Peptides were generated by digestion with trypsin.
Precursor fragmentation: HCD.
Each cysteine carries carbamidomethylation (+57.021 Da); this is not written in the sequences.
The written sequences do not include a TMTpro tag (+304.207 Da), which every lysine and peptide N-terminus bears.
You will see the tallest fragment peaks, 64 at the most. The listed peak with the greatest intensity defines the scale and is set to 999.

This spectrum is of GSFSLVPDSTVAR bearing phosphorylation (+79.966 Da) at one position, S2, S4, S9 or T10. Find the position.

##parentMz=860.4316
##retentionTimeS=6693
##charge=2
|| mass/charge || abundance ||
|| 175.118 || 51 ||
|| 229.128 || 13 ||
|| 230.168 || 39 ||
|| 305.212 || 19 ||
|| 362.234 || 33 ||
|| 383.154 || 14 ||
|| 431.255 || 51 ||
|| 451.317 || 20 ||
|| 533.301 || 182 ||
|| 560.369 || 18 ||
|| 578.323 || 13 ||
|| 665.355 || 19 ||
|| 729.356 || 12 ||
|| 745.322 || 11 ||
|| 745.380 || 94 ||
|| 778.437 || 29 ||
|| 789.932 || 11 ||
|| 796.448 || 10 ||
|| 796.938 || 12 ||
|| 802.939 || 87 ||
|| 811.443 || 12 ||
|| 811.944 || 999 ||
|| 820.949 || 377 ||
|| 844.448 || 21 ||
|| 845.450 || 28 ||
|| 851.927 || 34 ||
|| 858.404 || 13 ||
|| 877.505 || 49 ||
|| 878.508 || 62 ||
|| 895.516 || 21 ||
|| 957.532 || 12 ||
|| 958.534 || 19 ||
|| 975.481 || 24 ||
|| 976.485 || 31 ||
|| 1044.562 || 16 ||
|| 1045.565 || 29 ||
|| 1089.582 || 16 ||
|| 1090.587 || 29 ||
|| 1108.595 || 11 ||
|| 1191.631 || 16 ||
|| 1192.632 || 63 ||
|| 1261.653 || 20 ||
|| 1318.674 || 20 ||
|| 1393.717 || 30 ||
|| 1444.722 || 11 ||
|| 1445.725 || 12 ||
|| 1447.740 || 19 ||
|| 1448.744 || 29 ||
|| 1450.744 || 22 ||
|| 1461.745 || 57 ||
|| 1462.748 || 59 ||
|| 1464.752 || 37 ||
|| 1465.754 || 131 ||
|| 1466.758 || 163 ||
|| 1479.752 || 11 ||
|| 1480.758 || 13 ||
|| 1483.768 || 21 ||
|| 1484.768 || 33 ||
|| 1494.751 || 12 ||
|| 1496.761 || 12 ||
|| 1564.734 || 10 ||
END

Ion(s) y10 at 1044.562 and y11 at 1191.631: match for S2, no match for S4. The modification must be on S2, not on S9, to fit y5 at 533.301, y7 at 745.380 and b6 at 975.481. Checked against y5 at 533.301, y7 at 745.380 and b6 at 975.481: S2 fits, no fit for T10. The modification sits at S2, so the peptide is GS(+79.97)FSLVPDSTVAR.

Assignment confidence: 99%
Fragment ions: {"y1": 175.118, "y2-NH3": 229.128, "whole tag": 305.212, "b1": 362.234, "b2-H3PO4": 431.255, "y5": 533.301, "b3-H3PO4": 578.323, "b4-H3PO4": 665.355, "b4-H2O": 745.322, "y7": 745.380, "b5-H3PO4": 778.437, "parent-H3PO4^2+": 811.443, "y8": 844.448, "b5-H2O": 858.404, "b6-H3PO4": 877.505, "y9": 957.532, "b6": 975.481, "y10": 1044.562, "b8-H3PO4": 1089.582, "y11": 1191.631}